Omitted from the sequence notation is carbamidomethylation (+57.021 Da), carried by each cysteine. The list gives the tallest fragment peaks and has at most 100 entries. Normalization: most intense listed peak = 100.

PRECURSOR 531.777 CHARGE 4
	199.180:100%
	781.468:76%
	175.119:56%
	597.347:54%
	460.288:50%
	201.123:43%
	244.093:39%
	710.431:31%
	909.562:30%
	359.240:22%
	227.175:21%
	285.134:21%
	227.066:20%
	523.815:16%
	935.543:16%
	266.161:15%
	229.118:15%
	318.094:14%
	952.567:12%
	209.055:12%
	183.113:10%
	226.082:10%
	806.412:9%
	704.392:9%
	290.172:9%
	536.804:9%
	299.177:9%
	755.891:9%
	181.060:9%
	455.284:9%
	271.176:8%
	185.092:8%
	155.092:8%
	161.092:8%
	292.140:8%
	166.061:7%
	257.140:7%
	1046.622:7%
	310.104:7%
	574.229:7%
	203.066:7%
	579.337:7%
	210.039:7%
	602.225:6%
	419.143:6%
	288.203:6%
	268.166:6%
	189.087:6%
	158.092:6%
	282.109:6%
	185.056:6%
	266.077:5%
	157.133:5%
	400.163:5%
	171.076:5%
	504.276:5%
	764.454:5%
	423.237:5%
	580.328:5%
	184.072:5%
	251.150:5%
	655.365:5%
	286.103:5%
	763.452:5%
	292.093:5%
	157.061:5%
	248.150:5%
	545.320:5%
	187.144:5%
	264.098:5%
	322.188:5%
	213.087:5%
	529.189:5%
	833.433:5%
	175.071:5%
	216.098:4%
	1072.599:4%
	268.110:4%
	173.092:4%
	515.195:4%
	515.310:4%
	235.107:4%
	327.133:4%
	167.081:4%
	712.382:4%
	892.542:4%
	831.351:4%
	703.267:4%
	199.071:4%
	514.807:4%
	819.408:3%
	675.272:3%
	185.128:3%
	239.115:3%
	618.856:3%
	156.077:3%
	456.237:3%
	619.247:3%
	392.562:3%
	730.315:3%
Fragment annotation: no ion series assigned
Sequence: no peptide assigned
Measured neutral mass: 2123.079 Da

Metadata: Protease: trypsin. How were the ions fragmented? By HCD.